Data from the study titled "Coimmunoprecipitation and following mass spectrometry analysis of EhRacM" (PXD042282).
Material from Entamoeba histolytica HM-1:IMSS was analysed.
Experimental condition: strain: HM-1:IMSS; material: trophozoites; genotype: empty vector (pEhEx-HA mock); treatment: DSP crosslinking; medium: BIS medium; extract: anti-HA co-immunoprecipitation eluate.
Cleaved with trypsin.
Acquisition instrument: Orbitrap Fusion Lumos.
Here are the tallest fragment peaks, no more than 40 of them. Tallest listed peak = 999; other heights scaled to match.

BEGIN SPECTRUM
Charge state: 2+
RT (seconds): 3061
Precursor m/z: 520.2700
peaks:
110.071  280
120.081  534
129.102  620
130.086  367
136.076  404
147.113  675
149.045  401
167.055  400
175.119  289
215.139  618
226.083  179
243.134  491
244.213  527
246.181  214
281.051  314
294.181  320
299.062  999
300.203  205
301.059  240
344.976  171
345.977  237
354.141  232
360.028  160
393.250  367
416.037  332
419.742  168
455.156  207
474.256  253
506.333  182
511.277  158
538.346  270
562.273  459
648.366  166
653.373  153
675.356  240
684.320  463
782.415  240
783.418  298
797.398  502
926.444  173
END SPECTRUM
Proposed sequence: LEISSSEFK
Chance of being right: 99%
Theoretical neutral mass: 1038.5233 Da | Explained intensity: 35% | Observed mass: 1038.525 Da | Order not shown by the fragments: S4-E7
Peaks accounted for:
- y1, 147.113
- y2, 294.181
- y6, 684.320
- y7, 797.398
- y8, 926.444
- b2, 243.134
- y1-18, 129.102
- y1-17, 130.086
- a2, 215.139
- Imm-F, 120.081
Another precursor seems to contribute: RQYNLVEDHLLR, charge 3, m/z 519.28; its peaks: y1 175.119, y4 538.346, b4 562.273, y5 653.373, b5 675.356, y6 782.415